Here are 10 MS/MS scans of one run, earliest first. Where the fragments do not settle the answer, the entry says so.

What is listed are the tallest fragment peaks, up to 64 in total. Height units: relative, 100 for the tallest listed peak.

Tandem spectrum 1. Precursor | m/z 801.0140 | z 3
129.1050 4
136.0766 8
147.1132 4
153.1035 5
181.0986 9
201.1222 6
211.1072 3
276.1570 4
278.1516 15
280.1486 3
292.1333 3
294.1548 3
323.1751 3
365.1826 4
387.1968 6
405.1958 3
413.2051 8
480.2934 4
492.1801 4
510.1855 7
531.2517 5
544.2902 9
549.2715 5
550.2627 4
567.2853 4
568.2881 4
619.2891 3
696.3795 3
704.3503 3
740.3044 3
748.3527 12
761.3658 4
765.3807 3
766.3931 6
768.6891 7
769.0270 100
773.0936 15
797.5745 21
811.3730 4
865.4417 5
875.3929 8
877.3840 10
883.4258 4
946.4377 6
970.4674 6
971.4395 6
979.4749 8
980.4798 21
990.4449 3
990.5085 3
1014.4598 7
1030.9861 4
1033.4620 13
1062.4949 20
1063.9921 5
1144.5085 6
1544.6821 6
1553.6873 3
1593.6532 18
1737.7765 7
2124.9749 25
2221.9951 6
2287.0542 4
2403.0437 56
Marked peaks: {"imm(Y)": 136.0766, "y1": 147.1132, "b2-H3PO4": 181.0986, "b3-H3PO4": 278.1516, "b4-H3PO4": 365.1826, "y4-CH4SO": 480.2934, "y4": 544.2902, "b6-H3PO4": 567.2853, "b8-H3PO4": 765.3807, "y7": 875.3929, "y8": 946.4377, "b10-H3PO4": 979.4749, "y9": 1033.4620, "y10-NH3": 1144.5085}
Possible identities:
* T(+79.97)PPSTTPTVDYQSADSEHLM(+15.99)K, probability 0.90
Elemental formula: C98H154N25O41PS; Residues the ladder does not order: T1-Q12, D15-E17, H18-M20

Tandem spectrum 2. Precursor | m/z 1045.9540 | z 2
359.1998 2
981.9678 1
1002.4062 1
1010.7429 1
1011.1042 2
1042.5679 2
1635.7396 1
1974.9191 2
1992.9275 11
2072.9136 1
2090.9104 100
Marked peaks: {"y3": 359.1998, "precursor": 2090.9104}
Possible identities:
* GREDESTIEVQSFSS(+79.97)PSR, probability 0.30
* GREDES(+79.97)TIEVQSFSSPSR, probability 0.10
* GREDESTIEVQS(+79.97)FSSPSR, probability 0.10
* GREDESTIEVQSFS(+79.97)SPSR, probability 0.05

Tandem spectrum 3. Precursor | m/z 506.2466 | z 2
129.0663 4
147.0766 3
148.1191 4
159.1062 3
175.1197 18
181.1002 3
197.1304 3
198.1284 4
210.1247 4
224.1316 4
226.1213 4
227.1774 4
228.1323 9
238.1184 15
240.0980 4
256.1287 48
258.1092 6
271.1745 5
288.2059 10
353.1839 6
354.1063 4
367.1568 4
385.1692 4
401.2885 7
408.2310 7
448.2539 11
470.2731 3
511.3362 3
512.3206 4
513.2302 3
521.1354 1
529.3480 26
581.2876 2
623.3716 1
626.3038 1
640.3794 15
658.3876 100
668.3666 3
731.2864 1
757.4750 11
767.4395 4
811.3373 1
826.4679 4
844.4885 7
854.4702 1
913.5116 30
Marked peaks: {"y1": 175.1197, "internal LL": 227.1774, "internal EQ-H2O": 240.0980, "b3-H3PO4": 256.1287, "internal EQ": 258.1092, "y2-NH3": 271.1745, "y2": 288.2059, "b3": 354.1063, "b4-H3PO4": 385.1692, "y3": 401.2885, "y4-H2O": 511.3362, "y4-NH3": 512.3206, "b5-H3PO4": 513.2302, "y4": 529.3480, "y5-H2O": 640.3794, "y5": 658.3876, "y7-H2O": 826.4679, "y7": 844.4885}
Possible identities:
* S(+79.97)SVEQLLR, probability 0.75
* SS(+79.97)VEQLLR, probability 0.20

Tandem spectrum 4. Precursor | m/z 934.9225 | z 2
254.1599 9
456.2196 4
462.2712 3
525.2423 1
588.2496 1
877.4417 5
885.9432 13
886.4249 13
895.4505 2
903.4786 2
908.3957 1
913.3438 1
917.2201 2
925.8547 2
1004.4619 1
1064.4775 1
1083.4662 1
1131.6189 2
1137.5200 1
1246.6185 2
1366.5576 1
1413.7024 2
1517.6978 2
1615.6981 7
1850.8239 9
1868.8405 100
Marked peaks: {"b2": 254.1599, "b4": 456.2196, "b5-H3PO4": 525.2423, "precursor-H3PO4^2": 885.9432, "y8": 903.4786, "y10": 1131.6189, "y11": 1246.6185, "b12": 1366.5576, "y14-H3PO4": 1517.6978, "y14": 1615.6981, "precursor": 1868.8405}
Possible identities:
* RPSDS(+79.97)DVESEALQVTR, probability 0.85
Elemental formula: C72H122N23O33P; Residues the ladder does not order: R1-P2, S3-D4, V7-E8, S9-L12, Q13-R16

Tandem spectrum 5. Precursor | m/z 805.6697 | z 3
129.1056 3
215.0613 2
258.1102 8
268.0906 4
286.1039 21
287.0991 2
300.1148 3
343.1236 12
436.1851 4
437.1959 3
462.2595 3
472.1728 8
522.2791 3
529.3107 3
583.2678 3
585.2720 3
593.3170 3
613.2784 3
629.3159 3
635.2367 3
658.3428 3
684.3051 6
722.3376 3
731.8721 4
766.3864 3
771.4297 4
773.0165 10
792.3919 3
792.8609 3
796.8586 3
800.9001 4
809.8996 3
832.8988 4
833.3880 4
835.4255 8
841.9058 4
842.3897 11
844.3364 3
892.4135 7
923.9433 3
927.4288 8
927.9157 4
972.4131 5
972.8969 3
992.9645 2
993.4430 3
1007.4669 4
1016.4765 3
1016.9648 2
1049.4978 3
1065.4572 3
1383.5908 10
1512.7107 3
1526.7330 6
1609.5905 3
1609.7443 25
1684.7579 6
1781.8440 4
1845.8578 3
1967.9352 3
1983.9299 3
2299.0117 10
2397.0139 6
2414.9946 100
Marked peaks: {"a3": 258.1102, "b3-H2O": 268.0906, "b3": 286.1039, "b4": 343.1236, "b5": 472.1728, "y4": 522.2791, "y5-CH4SO": 529.3107, "y5": 593.3170, "y10^2": 629.3159, "b6": 635.2367, "y6": 722.3376, "precursor-H3PO4^3": 773.0165, "y7": 835.4255, "y15-H3PO4^2": 841.9058, "y16^2": 972.4131, "y18-H3PO4^2": 1016.4765, "y18^2": 1065.4572, "y13": 1526.7330, "y16-H3PO4": 1845.8578, "precursor": 2414.9946}
Possible identities:
* (+42.01)-GDAGEYS(+79.97)SGPDRHELEASLM(+15.99)R, probability 0.50
* (+42.01)-GDAGEYSS(+79.97)GPDRHELEASLM(+15.99)R, probability 0.45

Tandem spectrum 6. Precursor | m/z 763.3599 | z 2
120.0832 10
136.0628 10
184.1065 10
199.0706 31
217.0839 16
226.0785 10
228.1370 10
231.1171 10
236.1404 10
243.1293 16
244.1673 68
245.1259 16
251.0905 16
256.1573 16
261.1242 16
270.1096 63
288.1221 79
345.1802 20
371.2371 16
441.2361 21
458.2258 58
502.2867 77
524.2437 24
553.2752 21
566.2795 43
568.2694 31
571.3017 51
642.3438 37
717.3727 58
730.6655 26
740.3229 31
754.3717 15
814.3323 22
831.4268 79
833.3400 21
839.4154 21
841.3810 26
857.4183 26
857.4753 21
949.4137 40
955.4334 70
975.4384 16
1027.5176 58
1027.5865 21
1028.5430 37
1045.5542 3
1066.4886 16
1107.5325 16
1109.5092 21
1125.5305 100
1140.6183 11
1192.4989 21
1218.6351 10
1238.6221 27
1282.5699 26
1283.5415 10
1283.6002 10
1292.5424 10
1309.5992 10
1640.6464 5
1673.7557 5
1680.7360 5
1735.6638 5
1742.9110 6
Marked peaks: {"b2-H2O": 199.0706, "b2": 217.0839, "y2": 244.1673, "b3-H2O": 270.1096, "b3": 288.1221, "b5": 458.2258, "y4": 524.2437, "b6": 571.3017, "y6-H3PO4": 642.3438, "y6": 740.3229, "precursor-H2O^2": 754.3717, "y7": 841.3810, "y8": 955.4334, "y10-H2O": 1107.5325, "y10": 1125.5305, "y11-H3PO4": 1140.6183, "y11": 1238.6221, "b12": 1282.5699}
Possible identities:
* DTALGINTSES(+79.97)IPK, probability 0.90
* DTALGINTS(+79.97)ESIPK, probability 0.05
Elemental formula: C61H105N16O27P; Residues the ladder does not order: D1-T2, S9-E10, S11-I12, P13-K14

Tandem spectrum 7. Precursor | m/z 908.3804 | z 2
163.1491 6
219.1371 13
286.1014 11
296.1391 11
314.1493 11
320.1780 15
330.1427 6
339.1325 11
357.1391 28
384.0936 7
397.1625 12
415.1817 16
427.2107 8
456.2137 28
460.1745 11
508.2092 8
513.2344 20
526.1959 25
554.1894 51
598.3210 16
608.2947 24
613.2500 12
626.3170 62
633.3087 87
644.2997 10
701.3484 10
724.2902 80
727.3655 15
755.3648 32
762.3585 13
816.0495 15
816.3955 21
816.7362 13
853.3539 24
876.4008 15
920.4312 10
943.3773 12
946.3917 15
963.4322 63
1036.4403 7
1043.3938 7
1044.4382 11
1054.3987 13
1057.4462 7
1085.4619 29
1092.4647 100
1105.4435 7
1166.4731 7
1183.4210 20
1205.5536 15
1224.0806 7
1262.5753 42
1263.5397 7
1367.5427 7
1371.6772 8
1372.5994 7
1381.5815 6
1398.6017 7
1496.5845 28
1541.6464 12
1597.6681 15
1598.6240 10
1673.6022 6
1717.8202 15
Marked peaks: {"y2": 219.1371, "b3-H3PO4": 286.1014, "y3": 320.1780, "b4-H3PO4": 357.1391, "internal PSET": 415.1817, "b5-H3PO4": 456.2137, "b6-H3PO4": 513.2344, "a5": 526.1959, "b5": 554.1894, "b7-H3PO4": 626.3170, "y6": 633.3087, "b7": 724.2902, "b8-H3PO4": 755.3648, "y7": 762.3585, "y8": 876.4008, "y9-NH3": 946.3917, "y9": 963.4322, "b10": 1054.3987, "b11-H3PO4": 1085.4619, "y10": 1092.4647, "y11": 1205.5536, "y12": 1262.5753, "b13": 1367.5427, "b14-H3PO4": 1398.6017, "b14": 1496.5845}
Possible identities:
* S(+79.97)ESAVGIESNEPSETSL, probability 0.50
* SES(+79.97)AVGIESNEPSETSL, probability 0.45

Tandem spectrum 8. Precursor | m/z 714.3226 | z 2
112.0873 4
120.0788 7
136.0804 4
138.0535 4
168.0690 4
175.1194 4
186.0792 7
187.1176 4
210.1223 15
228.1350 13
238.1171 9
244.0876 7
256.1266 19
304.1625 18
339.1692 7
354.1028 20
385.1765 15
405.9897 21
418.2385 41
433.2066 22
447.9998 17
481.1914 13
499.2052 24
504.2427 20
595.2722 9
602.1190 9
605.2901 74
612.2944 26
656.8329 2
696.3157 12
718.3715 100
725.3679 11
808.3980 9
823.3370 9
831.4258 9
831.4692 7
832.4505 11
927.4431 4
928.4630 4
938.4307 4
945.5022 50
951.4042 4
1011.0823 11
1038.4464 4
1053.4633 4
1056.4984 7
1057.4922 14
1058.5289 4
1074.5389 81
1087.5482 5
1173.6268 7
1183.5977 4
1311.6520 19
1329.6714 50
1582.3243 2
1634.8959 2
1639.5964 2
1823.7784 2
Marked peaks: {"imm(R-NH3)": 112.0873, "y1": 175.1194, "internal NL": 228.1350, "b3-H3PO4": 256.1266, "y2": 304.1625, "b3": 354.1028, "b4-H3PO4": 385.1765, "y3": 433.2066, "b5-H3PO4": 499.2052, "y4": 504.2427, "y5": 605.2901, "b6-H3PO4": 612.2944, "y6": 718.3715, "y7": 831.4692, "y8-NH3": 928.4630, "y8": 945.5022, "y9": 1074.5389, "y10": 1173.6268}
Possible identities:
* S(+79.97)SVENLLTAEER, probability 0.65
* SS(+79.97)VENLLTAEER, probability 0.35

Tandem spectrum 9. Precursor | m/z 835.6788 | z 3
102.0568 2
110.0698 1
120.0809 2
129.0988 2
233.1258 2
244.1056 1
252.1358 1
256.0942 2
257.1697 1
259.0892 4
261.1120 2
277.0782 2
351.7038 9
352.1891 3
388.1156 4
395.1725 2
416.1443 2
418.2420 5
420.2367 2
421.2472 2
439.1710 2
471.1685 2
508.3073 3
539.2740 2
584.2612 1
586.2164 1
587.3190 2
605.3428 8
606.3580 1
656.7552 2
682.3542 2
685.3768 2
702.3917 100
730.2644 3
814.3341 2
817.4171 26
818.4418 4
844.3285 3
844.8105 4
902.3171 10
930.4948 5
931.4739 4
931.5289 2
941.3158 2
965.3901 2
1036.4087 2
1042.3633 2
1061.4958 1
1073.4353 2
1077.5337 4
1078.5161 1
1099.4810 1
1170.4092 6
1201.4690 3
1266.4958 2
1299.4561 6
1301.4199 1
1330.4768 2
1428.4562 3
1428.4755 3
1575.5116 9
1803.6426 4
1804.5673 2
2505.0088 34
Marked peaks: {"imm(H)": 110.0698, "imm(F)": 120.0809, "y6^2": 351.7038, "y9^2": 539.2740, "y5-H2O": 587.3190, "y5": 605.3428, "y6-NH3": 685.3768, "y6": 702.3917, "b7-H3PO4": 814.3341, "y7": 817.4171, "b13^2": 844.8105, "b14^2": 902.3171, "y8": 930.4948, "y9": 1077.5337, "b9": 1170.4092, "b10-H3PO4": 1201.4690, "b10": 1299.4561, "b11": 1428.4755, "b12": 1575.5116, "b14": 1803.6426, "precursor": 2505.0088}
Possible identities:
* LSS(+79.97)YHDEEEEEM(+15.99)IDPPSFVR, probability 0.40
* LS(+79.97)SYHDEEEEEM(+15.99)IDPPSFVR, probability 0.35
* LSSY(+79.97)HDEEEEEM(+15.99)IDPPSFVR, probability 0.10

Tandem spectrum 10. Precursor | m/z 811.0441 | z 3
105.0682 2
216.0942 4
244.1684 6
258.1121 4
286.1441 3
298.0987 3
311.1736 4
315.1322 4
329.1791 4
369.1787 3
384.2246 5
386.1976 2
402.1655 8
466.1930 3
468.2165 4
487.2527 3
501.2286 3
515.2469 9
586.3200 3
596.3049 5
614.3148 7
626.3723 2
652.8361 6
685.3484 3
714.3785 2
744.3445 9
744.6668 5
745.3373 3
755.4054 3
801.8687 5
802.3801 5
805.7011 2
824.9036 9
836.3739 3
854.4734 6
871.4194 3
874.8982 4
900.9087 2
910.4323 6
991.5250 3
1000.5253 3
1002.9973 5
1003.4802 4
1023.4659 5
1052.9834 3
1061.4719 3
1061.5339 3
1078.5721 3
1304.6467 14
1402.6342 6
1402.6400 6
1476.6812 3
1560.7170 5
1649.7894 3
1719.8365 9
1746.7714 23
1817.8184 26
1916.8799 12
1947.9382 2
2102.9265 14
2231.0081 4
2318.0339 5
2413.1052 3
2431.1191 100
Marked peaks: {"y2": 244.1684, "b3-H2O": 311.1736, "internal QGE": 315.1322, "b3": 329.1791, "b4-NH3": 369.1787, "y4-H3PO4": 384.2246, "b4": 386.1976, "internal SQGE": 402.1655, "y8-NH3^2": 468.2165, "a5": 487.2527, "b5": 515.2469, "a6": 586.3200, "b6-H2O": 596.3049, "b6": 614.3148, "y6-H3PO4": 626.3723, "y12-H3PO4^2": 652.8361, "b7": 685.3484, "y13^2": 745.3373, "y7-H3PO4": 755.4054, "y16-H3PO4^2": 824.9036, "y15-H2O^2": 836.3739, "y8-H3PO4": 854.4734, "b9": 871.4194, "y17-NH3^2": 900.9087, "y9-H3PO4": 991.5250, "y20-H3PO4^2": 1002.9973, "y19^2": 1023.4659, "y10-H3PO4": 1078.5721, "y12-H3PO4": 1304.6467, "y12": 1402.6342, "y14": 1560.7170, "y17-H3PO4": 1719.8365, "y16": 1746.7714, "y17": 1817.8184, "y18": 1916.8799, "y19-H3PO4": 1947.9382, "y20": 2102.9265, "y21": 2231.0081, "y22": 2318.0339, "precursor": 2431.1191}
Possible identities:
* ISQGEVAGEASPESHVENKAS(+79.97)PK, probability 0.99
Elemental formula: C98H160N29O41P; Residues the ladder does not order: G8-E9, P12-S21, P22-K23

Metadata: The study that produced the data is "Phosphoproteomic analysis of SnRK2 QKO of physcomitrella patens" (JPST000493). Sample details: organism: Physcomitrella patens. The proteins were cleaved with trypsin. MS used: TripleTOF 5600.